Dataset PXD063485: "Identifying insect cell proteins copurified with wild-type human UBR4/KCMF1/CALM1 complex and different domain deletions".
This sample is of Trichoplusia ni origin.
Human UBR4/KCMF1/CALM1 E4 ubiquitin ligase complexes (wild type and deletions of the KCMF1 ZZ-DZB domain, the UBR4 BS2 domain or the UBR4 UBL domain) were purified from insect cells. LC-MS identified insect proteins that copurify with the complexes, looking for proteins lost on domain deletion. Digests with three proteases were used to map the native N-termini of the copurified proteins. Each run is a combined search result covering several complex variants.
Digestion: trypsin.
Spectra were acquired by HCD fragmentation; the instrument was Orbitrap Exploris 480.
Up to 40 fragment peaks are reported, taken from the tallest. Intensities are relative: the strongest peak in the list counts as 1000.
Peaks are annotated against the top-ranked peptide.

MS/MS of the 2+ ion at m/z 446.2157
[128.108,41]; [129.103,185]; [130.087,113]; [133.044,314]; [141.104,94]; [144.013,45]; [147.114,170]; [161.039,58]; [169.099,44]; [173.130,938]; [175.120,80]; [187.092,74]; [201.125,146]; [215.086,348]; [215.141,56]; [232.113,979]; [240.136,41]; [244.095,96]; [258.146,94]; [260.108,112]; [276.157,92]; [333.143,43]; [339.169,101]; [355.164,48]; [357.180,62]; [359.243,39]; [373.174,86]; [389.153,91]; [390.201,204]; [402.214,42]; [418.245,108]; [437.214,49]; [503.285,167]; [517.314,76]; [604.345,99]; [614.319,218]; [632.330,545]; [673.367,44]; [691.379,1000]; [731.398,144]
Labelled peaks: 147.114 = y1; 276.157 = y2; 390.201 = y3; 503.285 = y4; 632.330 = y5; 731.398 = y6; 260.108 = b2; 389.153 = b3; 129.103 = y1-H2O; 130.087 = y1-NH3; 258.146 = y2-H2O; 373.174 = y3-NH3; 614.319 = y5-H2O; 133.044 = a1; 232.113 = a2; 437.214 = parent-H2O²⁺; 244.095 = internal NE; 339.169 = internal ELN-H2O; 357.180 = internal ELN
Best hit: C(+57.02)VELNEK
Reliability: very strong
Next best: none
Mods: carbamidomethylation on C1 | Calculated mass: 890.4168 Da | Error: +0.1 ppm | Bonds covered: 6 of 6 | From protein: Small ribosomal subunit protein mS26 (LOC113502144, A0A7E5WF71) | Position in protein: 100-106 | Precursor neutral mass: 890.417 Da | Residues the ladder does not order: none